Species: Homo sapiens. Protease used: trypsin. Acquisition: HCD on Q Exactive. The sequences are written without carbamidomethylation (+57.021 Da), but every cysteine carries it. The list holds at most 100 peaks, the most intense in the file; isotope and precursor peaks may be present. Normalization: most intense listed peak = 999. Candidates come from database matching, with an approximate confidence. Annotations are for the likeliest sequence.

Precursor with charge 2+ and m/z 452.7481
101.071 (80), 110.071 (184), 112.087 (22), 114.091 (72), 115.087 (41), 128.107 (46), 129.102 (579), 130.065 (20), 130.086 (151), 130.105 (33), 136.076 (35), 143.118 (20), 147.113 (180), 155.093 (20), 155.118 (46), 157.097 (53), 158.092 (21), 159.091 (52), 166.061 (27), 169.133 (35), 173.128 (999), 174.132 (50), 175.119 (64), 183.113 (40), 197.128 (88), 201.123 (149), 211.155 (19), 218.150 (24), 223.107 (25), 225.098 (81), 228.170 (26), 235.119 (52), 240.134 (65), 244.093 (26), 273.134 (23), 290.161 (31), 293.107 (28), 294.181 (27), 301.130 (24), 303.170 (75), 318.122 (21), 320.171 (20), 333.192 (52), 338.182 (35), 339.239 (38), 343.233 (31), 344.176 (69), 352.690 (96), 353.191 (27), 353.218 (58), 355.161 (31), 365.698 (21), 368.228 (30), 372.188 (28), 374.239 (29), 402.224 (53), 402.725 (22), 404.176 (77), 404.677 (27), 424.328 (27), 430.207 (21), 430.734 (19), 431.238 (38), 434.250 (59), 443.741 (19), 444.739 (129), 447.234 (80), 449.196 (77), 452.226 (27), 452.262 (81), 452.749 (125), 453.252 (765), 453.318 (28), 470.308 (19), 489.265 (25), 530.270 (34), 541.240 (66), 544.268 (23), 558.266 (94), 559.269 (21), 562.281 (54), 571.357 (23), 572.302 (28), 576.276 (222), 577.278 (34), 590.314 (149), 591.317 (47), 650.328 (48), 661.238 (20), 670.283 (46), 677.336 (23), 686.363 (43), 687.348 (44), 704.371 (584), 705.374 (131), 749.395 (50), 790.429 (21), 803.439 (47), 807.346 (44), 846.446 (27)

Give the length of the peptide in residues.
Residues: 7.

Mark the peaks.
147.11 y1 | 333.19 y2 | 447.23 y3 | 576.28 y4 | 704.37 y5 | 352.69 y5^2 | 803.44 y6 | 402.22 y6^2 | 201.12 b2 | 572.30 b5 | 129.10 y1-H2O | 130.09 y1-NH3 | 430.21 y3-NH3 | 558.27 y4-H2O | 686.36 y5-H2O | 687.35 y5-NH3 | 344.18 y5-NH3^2 | 183.11 b2-H2O | 173.13 a2 | 443.74 prec-H2O^2 | 452.75 prec^2 | 228.17 VK internal | 244.09 EN internal | 273.13 NW-CO internal | 301.13 NW internal | 372.19 KEN internal | 159.09 imm W | 130.11 y1-H2O M+1 | 174.13 a2 M+1 | 353.19 y5^2 M+1 | 402.73 y6^2 M+1 | 559.27 y4-H2O M+1 | 577.28 y4 M+1 | 705.37 y5 M+1

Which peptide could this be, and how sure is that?
TVKENWK (secure)